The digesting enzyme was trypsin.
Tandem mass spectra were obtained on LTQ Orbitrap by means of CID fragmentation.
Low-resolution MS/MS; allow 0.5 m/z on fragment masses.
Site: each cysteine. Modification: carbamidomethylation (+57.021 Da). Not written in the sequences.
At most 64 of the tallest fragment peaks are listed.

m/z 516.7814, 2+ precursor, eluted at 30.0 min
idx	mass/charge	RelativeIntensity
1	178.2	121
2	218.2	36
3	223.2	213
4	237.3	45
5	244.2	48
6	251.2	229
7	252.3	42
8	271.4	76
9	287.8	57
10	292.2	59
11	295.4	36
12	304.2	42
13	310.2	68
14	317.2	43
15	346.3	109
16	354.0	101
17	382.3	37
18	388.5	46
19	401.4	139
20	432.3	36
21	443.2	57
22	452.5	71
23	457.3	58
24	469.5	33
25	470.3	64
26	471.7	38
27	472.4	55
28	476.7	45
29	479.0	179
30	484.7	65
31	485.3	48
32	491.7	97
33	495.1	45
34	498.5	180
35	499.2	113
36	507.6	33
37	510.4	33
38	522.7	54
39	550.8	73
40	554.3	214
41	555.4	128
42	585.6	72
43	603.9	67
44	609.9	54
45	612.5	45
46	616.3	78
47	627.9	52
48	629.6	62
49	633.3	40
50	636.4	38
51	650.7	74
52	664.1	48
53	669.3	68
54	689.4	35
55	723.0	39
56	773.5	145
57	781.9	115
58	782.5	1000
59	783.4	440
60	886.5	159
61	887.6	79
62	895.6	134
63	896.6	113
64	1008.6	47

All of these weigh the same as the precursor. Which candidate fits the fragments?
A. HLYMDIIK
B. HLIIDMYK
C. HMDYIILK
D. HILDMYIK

Candidate D, HILDMYIK. Matches among the b and y ions: 8 for A, 8 for B, 5 for C and 10 for D.

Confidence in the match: firm
Annotated peaks: y4 = 554.3; y5 = 669.3; y6 = 782.5; y7 = 895.6; b2 = 251.2; b6 = 773.5; b7 = 886.5; b3-H2O = 346.3; a2 = 223.2; y6 iso1 = 783.4; b7 iso1 = 887.6